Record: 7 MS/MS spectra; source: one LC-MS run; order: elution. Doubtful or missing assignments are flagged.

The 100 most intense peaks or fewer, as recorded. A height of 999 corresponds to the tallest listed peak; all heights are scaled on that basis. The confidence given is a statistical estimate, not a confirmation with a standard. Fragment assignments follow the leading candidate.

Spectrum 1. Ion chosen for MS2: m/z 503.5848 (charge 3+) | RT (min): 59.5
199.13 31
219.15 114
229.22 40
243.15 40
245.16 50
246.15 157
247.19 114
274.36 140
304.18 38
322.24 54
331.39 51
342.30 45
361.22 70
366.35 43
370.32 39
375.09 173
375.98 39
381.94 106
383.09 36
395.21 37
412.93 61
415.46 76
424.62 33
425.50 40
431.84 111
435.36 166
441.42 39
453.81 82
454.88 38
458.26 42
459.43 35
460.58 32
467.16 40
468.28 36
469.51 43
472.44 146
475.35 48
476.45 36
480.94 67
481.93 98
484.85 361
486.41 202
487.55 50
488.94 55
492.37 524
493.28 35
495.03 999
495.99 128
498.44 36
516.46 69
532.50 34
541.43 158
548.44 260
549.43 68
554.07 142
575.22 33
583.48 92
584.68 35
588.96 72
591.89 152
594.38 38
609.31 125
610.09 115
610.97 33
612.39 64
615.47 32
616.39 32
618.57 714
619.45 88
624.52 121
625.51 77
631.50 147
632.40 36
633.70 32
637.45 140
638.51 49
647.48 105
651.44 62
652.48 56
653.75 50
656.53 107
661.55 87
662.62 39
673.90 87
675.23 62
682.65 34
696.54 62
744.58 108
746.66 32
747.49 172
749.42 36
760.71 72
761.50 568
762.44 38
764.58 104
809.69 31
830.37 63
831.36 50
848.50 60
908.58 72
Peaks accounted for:
ion	m/z
y2+ +HR[Label:13C(6)15N(4)]	322.24
y3+ +I	435.36
y4+ +I	548.44
y5+ +I	661.55
y6++ +T	381.94
y9++ +DND	554.07
y10++ +E	618.57
b2+ +C[Carbamidomethyl]I	274.36
b6+	747.49
b7+ +T	848.50
b8-H2O++	472.44
a2+	246.15
y4+ 13C	549.43
y5+ 13C	662.62
Leading candidate: C[Carbamidomethyl]IEDNDTIIIHR[Label:13C(6)15N(4)]
ID confidence: confident
Theoretical neutral mass: 1507.7328 Da
Share of listed intensity explained: 23%
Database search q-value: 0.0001
From protein: RecJ-like phosphoesterase (NWMN_1598, A0A0H3K906)
Residues: 11-22
Precursor neutral mass: 1507.733 Da

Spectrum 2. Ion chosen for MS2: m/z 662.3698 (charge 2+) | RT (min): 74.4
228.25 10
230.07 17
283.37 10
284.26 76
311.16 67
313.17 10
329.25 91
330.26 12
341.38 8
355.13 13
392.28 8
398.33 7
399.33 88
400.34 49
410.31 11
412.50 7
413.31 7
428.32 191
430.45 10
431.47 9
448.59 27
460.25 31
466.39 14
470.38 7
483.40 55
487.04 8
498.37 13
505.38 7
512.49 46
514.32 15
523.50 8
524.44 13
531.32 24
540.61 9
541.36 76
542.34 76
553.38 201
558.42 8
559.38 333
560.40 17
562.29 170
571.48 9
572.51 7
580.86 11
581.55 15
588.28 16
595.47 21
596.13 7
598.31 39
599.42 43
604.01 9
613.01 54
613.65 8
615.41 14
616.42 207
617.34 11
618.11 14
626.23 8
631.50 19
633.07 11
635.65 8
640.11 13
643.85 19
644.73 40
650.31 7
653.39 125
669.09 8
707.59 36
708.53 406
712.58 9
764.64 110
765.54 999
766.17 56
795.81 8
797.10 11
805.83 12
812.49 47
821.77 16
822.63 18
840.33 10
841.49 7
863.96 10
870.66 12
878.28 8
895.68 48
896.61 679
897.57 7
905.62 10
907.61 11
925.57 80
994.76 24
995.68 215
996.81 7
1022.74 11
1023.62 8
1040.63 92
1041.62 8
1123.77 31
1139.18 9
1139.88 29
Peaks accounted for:
ion	m/z
y2+ +VR[Label:13C(6)15N(4)]	284.26
y3+ +D	399.33
y4+ +I	512.49
y6+ +PV	708.53
y7+ +G	765.54
y8+ +M	896.61
y9+ +V	995.68
y10+ +Q	1123.77
y10++	562.29
y11++ +T	613.01
b3+ +VTQ	329.25
b4+ +V	428.32
b5+ +M	559.38
b6+ +G	616.42
b8+ +PV	812.49
b9+ +I	925.57
b10+ +D	1040.63
b11+ +V	1139.88
y10-H2O++	553.38
b3-H2O+	311.16
b5-H2O+	541.36
b6-H2O+	598.31
b6-NH3+	599.42
a5+	531.32
p-H2O++	653.39
b5+ 13C	560.40
b6+ 13C	617.34
y8+ 13C	897.57
y9+ 13C	996.81
b10+ 13C	1041.62
Leading candidate: VTQVMGPVIDVR[Label:13C(6)15N(4)]
ID confidence: confident
Theoretical neutral mass: 1322.7256 Da
Share of listed intensity explained: 79%
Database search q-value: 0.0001
From protein: ATP synthase subunit beta (atpD, A6QIU7)
Residues: 6-17
Precursor neutral mass: 1322.725 Da

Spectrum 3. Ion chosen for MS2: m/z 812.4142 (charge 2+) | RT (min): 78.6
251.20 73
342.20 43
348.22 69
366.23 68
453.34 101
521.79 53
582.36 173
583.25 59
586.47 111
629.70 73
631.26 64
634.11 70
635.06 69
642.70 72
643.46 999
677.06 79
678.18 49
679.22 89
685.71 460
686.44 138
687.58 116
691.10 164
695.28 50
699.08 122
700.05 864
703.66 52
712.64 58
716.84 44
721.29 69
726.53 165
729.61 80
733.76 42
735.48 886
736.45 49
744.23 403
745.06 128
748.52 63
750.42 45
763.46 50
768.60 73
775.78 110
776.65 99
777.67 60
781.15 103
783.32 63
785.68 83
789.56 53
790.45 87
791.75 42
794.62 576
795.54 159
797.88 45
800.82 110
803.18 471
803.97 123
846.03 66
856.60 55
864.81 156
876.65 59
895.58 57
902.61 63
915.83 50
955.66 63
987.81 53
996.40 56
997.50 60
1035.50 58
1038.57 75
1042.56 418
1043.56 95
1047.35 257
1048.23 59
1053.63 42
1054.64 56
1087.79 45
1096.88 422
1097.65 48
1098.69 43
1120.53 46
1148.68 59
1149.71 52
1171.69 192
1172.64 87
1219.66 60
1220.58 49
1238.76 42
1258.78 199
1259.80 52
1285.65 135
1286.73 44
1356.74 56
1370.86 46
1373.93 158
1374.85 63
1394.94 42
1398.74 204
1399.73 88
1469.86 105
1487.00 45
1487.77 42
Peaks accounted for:
ion	m/z
y4+	453.34
y6+ +FE	729.61
y7+ +F	876.65
y10+ +TDR[Label:13C(6)15N(4)]	1258.78
y11+ +D	1373.93
y12++ +L	744.23
b2+ +HL	251.20
b3+ +D	366.23
b6+ +TDR[Label:13C(6)15N(4)]	748.52
b7+ +F	895.58
b9+ +FE	1171.69
b9++	586.47
b10+ +N	1285.65
b10++	643.46
b11+ +I	1398.74
b11++	700.05
b12+ +A	1469.86
b12++	735.48
y11-NH3+	1356.74
b3-H2O+	348.22
b5+ or y5+	582.36
y8+ or b8+	1042.56
p-H2O++	803.18
b9+ 13C	1172.64
y10+ 13C	1259.80
b10+ 13C	1286.73
y11+ 13C	1374.85
b11+ 13C	1399.73
Leading candidate: HLDTDR[Label:13C(6)15N(4)]FFENIAK[Label:13C(6)15N(2)]
ID confidence: confident
Theoretical neutral mass: 1622.8172 Da
Share of listed intensity explained: 49%
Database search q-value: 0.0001
From protein: 5-methyltetrahydrofolate-homocysteine methyltransferase (metH, A0A0H3KAS5)
Residues: 332-344
Precursor neutral mass: 1622.814 Da

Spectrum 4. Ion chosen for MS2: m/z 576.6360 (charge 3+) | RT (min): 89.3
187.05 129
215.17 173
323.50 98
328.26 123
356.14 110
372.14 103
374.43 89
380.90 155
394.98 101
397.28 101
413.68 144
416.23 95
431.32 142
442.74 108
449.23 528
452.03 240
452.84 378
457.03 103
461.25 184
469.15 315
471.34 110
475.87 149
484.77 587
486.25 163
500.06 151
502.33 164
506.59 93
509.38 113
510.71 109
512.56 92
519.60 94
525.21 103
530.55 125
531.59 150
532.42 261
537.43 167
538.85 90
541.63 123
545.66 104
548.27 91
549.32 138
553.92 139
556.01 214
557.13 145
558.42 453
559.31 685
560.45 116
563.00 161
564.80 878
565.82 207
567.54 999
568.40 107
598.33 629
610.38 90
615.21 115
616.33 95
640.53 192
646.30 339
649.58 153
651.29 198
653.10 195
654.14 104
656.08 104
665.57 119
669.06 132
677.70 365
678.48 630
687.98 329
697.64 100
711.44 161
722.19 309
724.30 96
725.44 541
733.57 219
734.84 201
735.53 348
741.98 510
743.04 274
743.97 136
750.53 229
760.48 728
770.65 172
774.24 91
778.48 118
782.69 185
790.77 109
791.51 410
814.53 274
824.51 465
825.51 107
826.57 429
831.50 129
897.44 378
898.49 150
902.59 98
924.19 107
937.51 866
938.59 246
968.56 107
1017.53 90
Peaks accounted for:
ion	m/z
y4+	374.43
y5+ +G	431.32
y6+ +T	532.42
y7+ +N	646.30
y8+ +N	760.48
y8++	380.90
y9+ +A	831.50
y9++	416.23
y10+ +A	902.59
y10++	452.03
y11+ +D	1017.53
y11++	509.38
b5+	598.33
b6+ +L	711.44
b7+ +D	826.57
b8+ +A	897.44
b8++	449.23
b9+ +A	968.56
b9++	484.77
b12++ +NNT	649.58
b13++ +G	677.70
b15++ +GA	741.98
b16++ +V	791.51
a3+	328.26
b8+ 13C	898.49
Leading candidate: [Carbamidomethyl]-LANEILDAANNTGGAVK
ID confidence: likely
Precursor neutral mass: 1726.886 Da

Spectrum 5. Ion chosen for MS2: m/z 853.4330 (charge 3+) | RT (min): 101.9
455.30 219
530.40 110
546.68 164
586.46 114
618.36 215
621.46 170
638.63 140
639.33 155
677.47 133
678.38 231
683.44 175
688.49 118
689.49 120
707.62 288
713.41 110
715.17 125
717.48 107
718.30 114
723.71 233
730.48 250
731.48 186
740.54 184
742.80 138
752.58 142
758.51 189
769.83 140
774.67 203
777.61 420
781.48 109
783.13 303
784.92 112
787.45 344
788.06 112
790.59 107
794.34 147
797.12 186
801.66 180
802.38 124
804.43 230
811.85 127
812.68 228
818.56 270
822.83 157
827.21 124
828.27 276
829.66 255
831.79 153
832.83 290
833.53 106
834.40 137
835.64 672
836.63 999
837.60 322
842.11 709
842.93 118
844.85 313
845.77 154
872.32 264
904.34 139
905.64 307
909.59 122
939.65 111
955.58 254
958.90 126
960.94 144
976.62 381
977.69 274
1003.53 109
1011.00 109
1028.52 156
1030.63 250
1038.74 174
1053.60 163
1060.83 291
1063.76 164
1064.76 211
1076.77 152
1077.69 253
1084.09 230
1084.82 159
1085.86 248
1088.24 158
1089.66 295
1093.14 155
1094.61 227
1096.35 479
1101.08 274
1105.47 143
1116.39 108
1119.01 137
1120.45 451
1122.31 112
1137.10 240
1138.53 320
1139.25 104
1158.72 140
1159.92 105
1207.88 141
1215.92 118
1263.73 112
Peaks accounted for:
ion	m/z
y7+	758.51
y12+	1263.73
y15++ +GED	783.13
b22++	1089.66
y22++ or b23++	1138.53
Leading candidate: AIVAETR[Label:13C(6)15N(4)]GEGGEDEDFGGIGK[Label:13C(6)15N(2)]APVR[Label:13C(6)15N(4)]
ID confidence: unlikely
Precursor neutral mass: 2557.277 Da

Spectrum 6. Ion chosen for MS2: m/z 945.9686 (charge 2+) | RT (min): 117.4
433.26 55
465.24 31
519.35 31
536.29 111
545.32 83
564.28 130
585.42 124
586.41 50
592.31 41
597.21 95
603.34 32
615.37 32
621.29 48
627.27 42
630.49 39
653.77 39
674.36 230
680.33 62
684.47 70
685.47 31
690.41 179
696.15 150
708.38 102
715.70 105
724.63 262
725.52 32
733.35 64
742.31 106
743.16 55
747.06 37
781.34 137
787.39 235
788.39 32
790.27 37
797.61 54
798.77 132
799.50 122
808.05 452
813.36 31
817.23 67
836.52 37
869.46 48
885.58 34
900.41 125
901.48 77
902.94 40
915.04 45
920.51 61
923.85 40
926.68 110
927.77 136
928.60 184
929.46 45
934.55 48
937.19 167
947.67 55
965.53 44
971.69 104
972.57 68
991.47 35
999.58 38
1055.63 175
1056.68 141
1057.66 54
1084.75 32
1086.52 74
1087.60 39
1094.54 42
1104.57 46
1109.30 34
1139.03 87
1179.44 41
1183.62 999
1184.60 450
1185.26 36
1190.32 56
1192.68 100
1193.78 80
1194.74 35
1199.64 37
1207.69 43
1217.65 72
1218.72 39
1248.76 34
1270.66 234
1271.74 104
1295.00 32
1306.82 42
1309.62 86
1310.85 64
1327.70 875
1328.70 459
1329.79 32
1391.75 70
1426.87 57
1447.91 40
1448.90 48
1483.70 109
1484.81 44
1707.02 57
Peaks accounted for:
ion	m/z
y4+	545.32
y5+ +E	674.36
y6+ +I	787.39
y7+ +L	900.41
y8+ +A	971.69
y10+ +PD	1183.62
y10++	592.31
y11+ +S	1270.66
y12+ +G	1327.70
y13+ +V	1426.87
y14+ +G	1483.70
y14++	742.31
y15++ +M	808.05
b4+	465.24
b5+ +V	564.28
b6+ +G	621.29
b7+ +S	708.38
b9+ +PD	920.51
b10+ +A	991.47
b11+ +L	1104.57
b12+ +I	1217.65
y12-H2O+	1309.62
b6-H2O+	603.34
b7-H2O+	690.41
b12-H2O+	1199.64
a5+	536.29
a7+	680.33
p-H2O++	937.19
y6+ 13C	788.39
y7+ 13C	901.48
y8+ 13C	972.57
y10+ 13C	1184.60
b12+ 13C	1218.72
y11+ 13C	1271.74
y12+ 13C	1328.70
y14+ 13C	1484.81
Leading candidate: YLMGVGSPDALIEC[Carbamidomethyl]SIR[Label:13C(6)15N(4)]
ID confidence: confident
Theoretical neutral mass: 1889.9255 Da
Share of listed intensity explained: 59%
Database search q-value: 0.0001
From protein: Queuine tRNA-ribosyltransferase (tgt, A6QHI1)
Residues: 246-262
Precursor neutral mass: 1889.923 Da

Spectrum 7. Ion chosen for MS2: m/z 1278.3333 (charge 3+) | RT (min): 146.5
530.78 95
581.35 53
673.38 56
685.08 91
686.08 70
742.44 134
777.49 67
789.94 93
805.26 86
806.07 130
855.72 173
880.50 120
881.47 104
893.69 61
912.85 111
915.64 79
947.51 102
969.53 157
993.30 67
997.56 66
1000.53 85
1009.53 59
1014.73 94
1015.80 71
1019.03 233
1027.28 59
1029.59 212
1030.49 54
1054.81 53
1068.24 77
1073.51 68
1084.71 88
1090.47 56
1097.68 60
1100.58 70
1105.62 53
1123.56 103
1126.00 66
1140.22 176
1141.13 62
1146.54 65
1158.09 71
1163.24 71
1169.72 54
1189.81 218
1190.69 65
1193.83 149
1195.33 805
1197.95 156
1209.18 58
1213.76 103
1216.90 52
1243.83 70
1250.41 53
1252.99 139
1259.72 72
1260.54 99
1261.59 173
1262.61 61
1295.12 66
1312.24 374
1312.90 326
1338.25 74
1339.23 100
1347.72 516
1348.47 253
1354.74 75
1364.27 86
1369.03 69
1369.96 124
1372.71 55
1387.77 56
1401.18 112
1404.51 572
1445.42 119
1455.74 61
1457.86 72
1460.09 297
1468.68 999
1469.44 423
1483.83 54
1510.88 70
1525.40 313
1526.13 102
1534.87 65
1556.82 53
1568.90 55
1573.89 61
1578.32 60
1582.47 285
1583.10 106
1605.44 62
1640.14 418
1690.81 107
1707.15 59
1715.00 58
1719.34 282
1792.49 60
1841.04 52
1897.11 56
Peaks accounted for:
ion	m/z
y16++	806.07
y19++ +NLV	969.53
y20++ +V	1019.03
y24++	1261.59
y26++ +AT	1347.72
y28++ +EL	1468.68
y34+++	1195.33
b9+	1027.28
b33++	1719.34
b27-H2O++	1401.18
Leading candidate: SYFGTDNIELATQDEIVNLVGANPGSLGPVIDK[Label:13C(6)15N(2)]EIK[Label:13C(6)15N(2)]
ID confidence: probable
Theoretical neutral mass: 3831.9753 Da
Share of listed intensity explained: 26%
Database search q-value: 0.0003
From protein: Proline--tRNA ligase (proS, A6QGG3)
Residues: 307-342
Precursor neutral mass: 3831.978 Da

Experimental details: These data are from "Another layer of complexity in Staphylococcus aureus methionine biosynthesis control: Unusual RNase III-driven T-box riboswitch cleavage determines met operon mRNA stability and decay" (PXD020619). Organism(s): Staphylococcus aureus subsp. aureus str. Newman. The digesting enzyme was trypsin. Fragmentation used: CID. Fragment m/z values are accurate only to about 0.5.